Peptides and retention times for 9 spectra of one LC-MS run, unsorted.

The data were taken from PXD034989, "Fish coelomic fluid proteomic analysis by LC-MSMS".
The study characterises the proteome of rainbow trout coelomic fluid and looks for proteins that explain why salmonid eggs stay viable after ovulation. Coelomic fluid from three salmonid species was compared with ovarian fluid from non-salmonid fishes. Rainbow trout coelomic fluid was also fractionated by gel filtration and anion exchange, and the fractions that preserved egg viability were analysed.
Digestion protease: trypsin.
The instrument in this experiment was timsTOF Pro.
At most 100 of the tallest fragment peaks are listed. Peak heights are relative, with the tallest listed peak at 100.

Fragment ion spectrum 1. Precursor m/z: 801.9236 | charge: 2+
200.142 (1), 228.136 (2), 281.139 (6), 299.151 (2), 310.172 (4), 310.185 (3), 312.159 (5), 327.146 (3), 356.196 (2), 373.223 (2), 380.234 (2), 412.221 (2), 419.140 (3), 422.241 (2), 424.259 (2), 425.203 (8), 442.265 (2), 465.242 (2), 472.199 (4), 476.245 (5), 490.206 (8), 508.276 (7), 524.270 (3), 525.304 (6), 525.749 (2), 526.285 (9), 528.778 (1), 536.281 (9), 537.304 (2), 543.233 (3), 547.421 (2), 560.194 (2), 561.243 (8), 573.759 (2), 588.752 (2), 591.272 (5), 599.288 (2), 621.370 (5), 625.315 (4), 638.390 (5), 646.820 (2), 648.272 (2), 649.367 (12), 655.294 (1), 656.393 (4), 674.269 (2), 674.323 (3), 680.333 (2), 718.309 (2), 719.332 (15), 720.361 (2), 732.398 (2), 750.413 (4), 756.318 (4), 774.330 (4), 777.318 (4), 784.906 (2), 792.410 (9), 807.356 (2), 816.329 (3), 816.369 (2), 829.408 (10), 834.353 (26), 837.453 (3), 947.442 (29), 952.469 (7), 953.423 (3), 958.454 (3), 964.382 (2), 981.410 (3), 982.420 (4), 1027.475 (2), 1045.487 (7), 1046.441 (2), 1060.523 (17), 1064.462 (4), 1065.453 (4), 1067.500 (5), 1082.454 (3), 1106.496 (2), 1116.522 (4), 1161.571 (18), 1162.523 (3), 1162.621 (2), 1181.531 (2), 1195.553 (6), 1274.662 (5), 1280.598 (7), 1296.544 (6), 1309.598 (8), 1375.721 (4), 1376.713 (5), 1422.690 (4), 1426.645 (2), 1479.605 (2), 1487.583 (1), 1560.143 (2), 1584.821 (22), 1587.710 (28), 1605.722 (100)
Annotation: 200.142 a2, 228.136 b2, 312.159 b3-NH3, 424.259 b4-H2O, 442.265 b4, 472.199 internal-LDQD, 476.245 y4, 525.304 b5-H2O, 526.285 b5-NH3, 591.272 y5, 638.390 b6-H2O, 656.393 b6, 719.332 y6, 834.353 y7, 947.442 y8, 1060.523 y9, 1161.571 y10, 1274.662 y11, 1375.721 y12, 1376.713 y12 M+1
Peptide call: QVTITLLDQDSDVR
Conf.: high
RT (min): 64.8

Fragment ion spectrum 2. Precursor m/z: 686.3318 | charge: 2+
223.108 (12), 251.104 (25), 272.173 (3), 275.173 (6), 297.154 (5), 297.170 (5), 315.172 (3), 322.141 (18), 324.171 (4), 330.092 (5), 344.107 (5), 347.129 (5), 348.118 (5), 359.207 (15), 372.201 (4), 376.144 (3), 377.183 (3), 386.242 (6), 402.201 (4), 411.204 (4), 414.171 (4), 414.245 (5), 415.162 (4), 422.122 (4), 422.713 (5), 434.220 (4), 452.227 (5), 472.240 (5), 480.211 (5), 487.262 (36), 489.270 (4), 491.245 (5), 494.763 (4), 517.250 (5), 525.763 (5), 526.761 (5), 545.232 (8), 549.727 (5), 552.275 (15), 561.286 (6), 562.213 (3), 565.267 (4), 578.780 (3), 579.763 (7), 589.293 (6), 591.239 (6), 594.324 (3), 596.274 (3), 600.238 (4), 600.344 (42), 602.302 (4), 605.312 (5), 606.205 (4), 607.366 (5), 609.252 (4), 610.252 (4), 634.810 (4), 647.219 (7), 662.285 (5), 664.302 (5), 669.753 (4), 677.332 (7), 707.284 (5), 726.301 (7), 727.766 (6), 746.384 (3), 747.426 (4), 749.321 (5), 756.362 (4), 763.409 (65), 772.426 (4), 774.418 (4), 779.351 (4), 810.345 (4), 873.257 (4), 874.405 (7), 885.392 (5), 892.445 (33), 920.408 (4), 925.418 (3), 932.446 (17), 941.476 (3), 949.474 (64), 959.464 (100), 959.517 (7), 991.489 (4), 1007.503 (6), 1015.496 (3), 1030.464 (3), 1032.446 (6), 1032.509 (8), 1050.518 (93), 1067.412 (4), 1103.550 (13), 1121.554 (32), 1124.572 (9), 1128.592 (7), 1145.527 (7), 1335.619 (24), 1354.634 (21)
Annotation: 223.108 a2, 251.104 b2, 272.173 y2, 322.141 b3, 359.207 y3, 480.211 b5, 487.262 y4, 517.250 y9-NH3^2, 525.763 y9^2, 552.275 y10-H2O^2, 561.286 y10^2, 591.239 b6-H2O, 600.344 y5, 609.252 b6, 677.332 prec-H2O^2, 746.384 y6-NH3, 763.409 y6, 885.392 b8, 892.445 y7, 932.446 y8-NH3, 949.474 y8, 1032.509 y9-H2O, 1050.518 y9, 1103.550 y10-H2O, 1121.554 y10
Peptide call: SYATGEYIQSPR
Conf.: high
RT (min): 33.6

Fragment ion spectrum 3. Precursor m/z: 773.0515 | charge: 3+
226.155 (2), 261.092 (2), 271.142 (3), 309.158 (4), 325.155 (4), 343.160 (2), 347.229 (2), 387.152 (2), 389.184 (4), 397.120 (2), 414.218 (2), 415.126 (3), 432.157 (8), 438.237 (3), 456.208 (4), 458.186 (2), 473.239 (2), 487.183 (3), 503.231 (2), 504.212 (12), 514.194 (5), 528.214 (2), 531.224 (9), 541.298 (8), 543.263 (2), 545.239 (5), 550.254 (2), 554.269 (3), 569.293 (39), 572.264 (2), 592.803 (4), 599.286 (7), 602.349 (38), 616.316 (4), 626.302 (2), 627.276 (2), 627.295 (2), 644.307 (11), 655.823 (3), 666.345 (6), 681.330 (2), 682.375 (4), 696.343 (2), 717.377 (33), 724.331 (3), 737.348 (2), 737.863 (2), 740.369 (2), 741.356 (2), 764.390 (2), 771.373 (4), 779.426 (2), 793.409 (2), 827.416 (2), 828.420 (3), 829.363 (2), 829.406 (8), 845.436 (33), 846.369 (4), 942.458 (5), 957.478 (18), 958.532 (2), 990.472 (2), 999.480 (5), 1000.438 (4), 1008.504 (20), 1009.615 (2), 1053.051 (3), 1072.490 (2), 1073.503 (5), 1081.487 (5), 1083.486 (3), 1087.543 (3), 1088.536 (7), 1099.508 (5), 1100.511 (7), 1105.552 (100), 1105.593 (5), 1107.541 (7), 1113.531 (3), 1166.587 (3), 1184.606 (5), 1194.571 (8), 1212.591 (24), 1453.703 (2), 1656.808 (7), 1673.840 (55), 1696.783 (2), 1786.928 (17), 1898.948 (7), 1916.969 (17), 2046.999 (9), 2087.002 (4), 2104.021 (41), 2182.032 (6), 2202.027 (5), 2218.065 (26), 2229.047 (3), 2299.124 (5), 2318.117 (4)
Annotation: 226.155 internal-PK, 261.092 internal-ME, 271.142 b3, 343.160 internal-PSAS, 347.229 y3, 389.184 internal-PYQ, 414.218 y8-H2O^2, 432.157 internal-NGME, 456.208 internal-PKDD, 503.231 a5, 504.212 internal-PYQD, 514.194 b5-NH3, 531.224 b5, 550.254 b10^2, 569.293 internal-PKDDL, 602.349 y6, 616.316 a6, 626.302 b6-H2O, 627.276 b6-NH3, 644.307 b6, 666.345 internal-PKDDLP, 717.377 y7, 724.331 b7-NH3, 741.356 b7, 827.416 y8-H2O, 845.436 y8, 1008.504 y9, 1081.487 b10-H2O, 1087.543 y10-H2O, 1088.536 y10-NH3, 1099.508 b10, 1100.511 b10 M+1, 1105.552 y10, 1194.571 b11-H2O, 1212.591 b11, 1656.808 y15-NH3, 1673.840 y15, 1786.928 y16, 1898.948 y17-NH3, 2046.999 y18, 2087.002 y19-NH3, 2104.021 y19, 2218.065 y20
Peptide call: VNGMEIPKDDLPYQDPSASIK
Conf.: high
RT (min): 64.3

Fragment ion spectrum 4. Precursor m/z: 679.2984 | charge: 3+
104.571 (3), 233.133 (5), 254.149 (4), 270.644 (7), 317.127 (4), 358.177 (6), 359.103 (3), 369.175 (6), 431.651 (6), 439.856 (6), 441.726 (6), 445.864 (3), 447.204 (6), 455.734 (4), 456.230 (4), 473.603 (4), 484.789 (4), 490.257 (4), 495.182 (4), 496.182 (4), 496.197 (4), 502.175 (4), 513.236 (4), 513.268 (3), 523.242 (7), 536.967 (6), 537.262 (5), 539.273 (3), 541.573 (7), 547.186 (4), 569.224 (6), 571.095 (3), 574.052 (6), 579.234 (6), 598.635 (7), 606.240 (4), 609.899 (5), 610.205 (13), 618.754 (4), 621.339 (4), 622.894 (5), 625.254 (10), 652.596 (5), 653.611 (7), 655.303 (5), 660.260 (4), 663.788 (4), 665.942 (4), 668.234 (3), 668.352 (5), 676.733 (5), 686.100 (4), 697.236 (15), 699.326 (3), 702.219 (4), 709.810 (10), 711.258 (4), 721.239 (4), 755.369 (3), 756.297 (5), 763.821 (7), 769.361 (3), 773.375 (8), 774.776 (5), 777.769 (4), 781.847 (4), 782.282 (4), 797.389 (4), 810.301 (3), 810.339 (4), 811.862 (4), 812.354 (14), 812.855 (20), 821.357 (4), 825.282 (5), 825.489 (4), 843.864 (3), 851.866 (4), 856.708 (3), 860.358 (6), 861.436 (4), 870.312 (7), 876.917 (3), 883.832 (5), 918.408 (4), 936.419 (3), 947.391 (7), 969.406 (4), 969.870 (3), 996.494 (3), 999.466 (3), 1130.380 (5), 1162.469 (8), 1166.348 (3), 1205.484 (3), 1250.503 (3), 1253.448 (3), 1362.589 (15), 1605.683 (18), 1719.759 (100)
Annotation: 254.149 internal-GVP, 317.127 b3, 358.177 internal-PPY, 495.182 y3, 610.205 y4, 625.254 y10^2, 697.236 y5, 769.361 b7-H2O, 810.339 y6, 811.862 y13^2, 851.866 y14-NH3^2, 947.391 y7, 1162.469 y9, 1362.589 y11, 1605.683 y13-NH3, 1719.759 y14
Peptide call: C[+57.0215]GVPPYLSNTHLSDC[+57.0215]C[+57.0215]R
Conf.: high
RT (min): 46.2

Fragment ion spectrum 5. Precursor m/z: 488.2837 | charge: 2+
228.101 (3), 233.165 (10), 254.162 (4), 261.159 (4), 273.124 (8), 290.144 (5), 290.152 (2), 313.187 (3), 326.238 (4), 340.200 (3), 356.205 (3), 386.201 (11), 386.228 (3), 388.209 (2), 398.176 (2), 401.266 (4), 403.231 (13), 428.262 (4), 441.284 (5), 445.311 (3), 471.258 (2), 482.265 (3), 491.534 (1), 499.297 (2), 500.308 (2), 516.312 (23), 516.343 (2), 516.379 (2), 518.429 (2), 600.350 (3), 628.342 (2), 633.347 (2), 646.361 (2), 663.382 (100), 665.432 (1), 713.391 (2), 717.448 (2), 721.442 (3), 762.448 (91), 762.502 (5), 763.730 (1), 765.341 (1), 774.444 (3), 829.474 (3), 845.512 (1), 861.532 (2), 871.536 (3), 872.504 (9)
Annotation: 233.165 internal-FI-CO, 261.159 internal-FI, 273.124 y2-NH3, 290.144 y2, 313.187 b3, 386.201 y3-NH3, 403.231 y3, 516.312 y4, 646.361 y5-NH3, 663.382 y5, 762.448 y6, 861.532 y7
Peptide call: NVVFIIDR
Conf.: high
RT (min): 56.8

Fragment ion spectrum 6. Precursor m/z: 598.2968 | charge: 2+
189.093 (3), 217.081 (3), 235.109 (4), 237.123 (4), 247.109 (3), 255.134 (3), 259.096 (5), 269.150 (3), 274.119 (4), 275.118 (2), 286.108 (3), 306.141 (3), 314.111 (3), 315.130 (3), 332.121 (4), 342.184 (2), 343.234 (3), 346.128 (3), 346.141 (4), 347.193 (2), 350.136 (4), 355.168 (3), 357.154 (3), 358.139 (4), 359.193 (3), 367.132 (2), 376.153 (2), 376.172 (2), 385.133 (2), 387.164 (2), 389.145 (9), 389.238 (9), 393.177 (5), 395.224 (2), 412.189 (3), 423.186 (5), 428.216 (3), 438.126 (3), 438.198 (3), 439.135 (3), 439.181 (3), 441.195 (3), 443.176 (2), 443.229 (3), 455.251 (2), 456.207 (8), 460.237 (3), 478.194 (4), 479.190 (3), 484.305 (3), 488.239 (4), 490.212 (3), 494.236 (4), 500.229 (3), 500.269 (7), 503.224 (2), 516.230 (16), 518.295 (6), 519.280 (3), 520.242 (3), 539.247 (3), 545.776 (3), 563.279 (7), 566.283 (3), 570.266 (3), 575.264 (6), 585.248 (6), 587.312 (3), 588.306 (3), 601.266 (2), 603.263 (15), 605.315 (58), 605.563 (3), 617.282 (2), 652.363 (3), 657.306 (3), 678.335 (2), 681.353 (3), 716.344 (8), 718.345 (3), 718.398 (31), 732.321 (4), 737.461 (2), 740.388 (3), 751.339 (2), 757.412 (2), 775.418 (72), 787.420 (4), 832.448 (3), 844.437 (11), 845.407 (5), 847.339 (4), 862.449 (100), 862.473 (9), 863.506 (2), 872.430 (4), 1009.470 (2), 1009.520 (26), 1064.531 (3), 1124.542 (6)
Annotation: 217.081 internal-SE, 235.109 internal-FS, 306.141 a3, 332.121 internal-DFS-H2O, 350.136 internal-DFS, 389.238 y3, 478.194 b5, 500.269 y4-H2O, 605.315 y5, 718.398 y6, 757.412 y7-H2O, 775.418 y7, 844.437 y8-H2O, 862.449 y8, 1009.520 y9, 1124.542 y10
Peptide call: ADFSGISEELK
Conf.: high
RT (min): 53.3

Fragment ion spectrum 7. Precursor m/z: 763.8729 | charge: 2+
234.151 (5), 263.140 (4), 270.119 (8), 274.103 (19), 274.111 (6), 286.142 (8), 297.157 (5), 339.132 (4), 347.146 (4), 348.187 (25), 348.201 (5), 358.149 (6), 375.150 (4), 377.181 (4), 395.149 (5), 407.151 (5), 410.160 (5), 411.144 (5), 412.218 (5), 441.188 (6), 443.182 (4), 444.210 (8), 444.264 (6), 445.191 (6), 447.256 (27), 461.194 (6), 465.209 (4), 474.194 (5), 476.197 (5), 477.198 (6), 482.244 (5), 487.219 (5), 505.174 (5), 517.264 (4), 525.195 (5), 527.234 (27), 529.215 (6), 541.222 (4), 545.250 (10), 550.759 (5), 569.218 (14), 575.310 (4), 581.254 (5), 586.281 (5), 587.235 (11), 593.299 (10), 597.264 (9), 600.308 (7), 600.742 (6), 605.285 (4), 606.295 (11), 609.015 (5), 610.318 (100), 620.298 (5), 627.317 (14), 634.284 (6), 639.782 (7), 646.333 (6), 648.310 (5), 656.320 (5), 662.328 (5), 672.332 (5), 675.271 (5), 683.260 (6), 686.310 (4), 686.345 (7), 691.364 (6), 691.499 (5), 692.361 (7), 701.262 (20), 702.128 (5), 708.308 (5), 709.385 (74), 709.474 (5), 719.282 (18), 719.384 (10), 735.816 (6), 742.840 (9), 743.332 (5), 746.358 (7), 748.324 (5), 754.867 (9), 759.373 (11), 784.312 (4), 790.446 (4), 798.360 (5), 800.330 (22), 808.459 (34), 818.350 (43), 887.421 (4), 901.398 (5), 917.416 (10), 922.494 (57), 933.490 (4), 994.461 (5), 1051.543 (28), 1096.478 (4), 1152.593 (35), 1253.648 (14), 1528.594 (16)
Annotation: 263.140 internal-VY, 274.103 b3, 348.187 y3, 375.150 b4, 377.181 internal-YVN, 444.210 internal-TENV, 447.256 y4, 476.197 b5, 517.264 y9-H2O^2, 587.235 b6-H2O, 610.318 y5, 627.317 y11^2, 692.361 y6-NH3, 709.385 y6, 719.282 b7, 754.867 prec-H2O^2, 790.446 y7-H2O, 800.330 b8-H2O, 808.459 y7, 818.350 b8, 917.416 b9, 922.494 y8, 1051.543 y9, 1152.593 y10
Peptide call: SGETTENVVYVNSK
Conf.: high
RT (min): 28.1

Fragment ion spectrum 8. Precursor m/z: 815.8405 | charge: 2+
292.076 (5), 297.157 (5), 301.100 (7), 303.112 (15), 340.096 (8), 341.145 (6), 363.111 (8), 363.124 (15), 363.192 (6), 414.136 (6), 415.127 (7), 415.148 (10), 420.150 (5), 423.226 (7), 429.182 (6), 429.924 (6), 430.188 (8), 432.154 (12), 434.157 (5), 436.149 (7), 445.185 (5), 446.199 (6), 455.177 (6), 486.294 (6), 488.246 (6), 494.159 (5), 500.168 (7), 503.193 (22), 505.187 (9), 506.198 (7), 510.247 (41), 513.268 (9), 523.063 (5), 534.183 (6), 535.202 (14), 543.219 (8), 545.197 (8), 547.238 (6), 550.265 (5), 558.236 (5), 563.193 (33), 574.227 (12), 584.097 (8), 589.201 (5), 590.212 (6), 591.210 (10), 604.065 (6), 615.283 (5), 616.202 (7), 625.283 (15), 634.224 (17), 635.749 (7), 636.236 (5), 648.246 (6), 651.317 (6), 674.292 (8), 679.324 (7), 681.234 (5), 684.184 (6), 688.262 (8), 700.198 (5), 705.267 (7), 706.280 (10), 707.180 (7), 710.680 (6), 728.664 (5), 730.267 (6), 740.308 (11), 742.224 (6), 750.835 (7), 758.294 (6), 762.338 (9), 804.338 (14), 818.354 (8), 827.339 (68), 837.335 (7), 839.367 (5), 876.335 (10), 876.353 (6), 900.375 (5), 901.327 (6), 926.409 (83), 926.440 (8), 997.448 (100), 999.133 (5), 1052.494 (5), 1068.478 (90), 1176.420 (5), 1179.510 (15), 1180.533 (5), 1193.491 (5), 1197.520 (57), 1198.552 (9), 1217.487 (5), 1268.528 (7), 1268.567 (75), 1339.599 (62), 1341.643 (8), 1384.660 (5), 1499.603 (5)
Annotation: 292.076 b2, 303.112 internal-C[+57.0215]AA, 363.111 b3, 423.226 y3, 432.154 internal-C[+57.0215]AAE, 434.157 b4, 510.247 y4, 535.202 a5, 563.193 b5, 625.283 y5, 634.224 b6, 705.267 b7, 740.308 y6, 804.338 b8, 827.339 y7, 926.409 y8, 997.448 y9, 1068.478 y10, 1179.510 y11-H2O, 1197.520 y11, 1268.567 y12, 1339.599 y13, 1499.603 y14
Peptide call: MC[+57.0215]AAEAAVSDDSFEK
Conf.: high
RT (min): 42.9

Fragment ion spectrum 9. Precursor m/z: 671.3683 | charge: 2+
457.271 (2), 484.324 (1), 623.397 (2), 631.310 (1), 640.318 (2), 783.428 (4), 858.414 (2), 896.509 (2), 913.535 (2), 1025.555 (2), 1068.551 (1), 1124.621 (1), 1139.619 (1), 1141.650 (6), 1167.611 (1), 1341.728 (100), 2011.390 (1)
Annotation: 457.271 y7^2, 484.324 y4, 623.397 y5-NH3, 783.428 y6-NH3, 858.414 b7, 896.509 y7-NH3, 913.535 y7, 1025.555 y8-NH3, 1068.551 b9, 1124.621 y9-NH3, 1139.619 a10, 1141.650 y9, 1167.611 b10, 1341.728 prec
Peptide call: AEVELC[+57.0215]RPLVR
Conf.: high
RT (min): 36.4